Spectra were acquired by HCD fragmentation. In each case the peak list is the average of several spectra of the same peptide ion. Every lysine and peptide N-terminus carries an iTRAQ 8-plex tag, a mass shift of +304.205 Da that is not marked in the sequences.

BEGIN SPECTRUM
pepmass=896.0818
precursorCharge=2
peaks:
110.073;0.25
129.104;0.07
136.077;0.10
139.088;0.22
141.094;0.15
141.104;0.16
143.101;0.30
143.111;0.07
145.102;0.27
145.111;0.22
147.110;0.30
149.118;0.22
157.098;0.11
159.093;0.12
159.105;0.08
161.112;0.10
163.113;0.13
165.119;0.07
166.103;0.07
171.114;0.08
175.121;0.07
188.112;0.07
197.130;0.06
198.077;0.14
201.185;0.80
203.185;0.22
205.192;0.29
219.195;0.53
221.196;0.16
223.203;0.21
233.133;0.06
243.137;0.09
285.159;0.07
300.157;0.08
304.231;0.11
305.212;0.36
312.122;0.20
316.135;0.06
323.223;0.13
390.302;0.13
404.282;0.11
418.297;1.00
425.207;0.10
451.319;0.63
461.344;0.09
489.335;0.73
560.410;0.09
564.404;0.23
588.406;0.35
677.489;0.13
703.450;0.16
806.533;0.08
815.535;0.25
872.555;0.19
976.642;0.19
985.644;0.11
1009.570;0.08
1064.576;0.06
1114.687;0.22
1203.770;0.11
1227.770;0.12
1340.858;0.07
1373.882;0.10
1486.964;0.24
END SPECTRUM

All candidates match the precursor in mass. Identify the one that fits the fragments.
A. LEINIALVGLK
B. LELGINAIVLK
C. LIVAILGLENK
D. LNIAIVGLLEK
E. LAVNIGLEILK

Option E, LAVNIGLEILK. Matched b and y ions by option: 6 for A, 6 for B, 4 for C, 6 for D and 16 for E.

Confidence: almost certain, 99%
Peak identities:
- 418.297: b1
- 489.335: b2
- 451.319: y1
- 305.212: cleaved tag
- 588.406: b3
- 815.535: b5
- 564.404: y2
- 1114.687: b8
- 872.555: b6
- 976.642: y6
- 677.489: y3
- 390.302: a1
- 1227.770: b9
- 985.644: b7
- 1203.770: y8
- 1373.882: y10
- 560.410: a3
- 461.344: a2
- 300.157: int(GLE)
- 806.533: y4
- 285.159: int(AVN)
- 1340.858: b10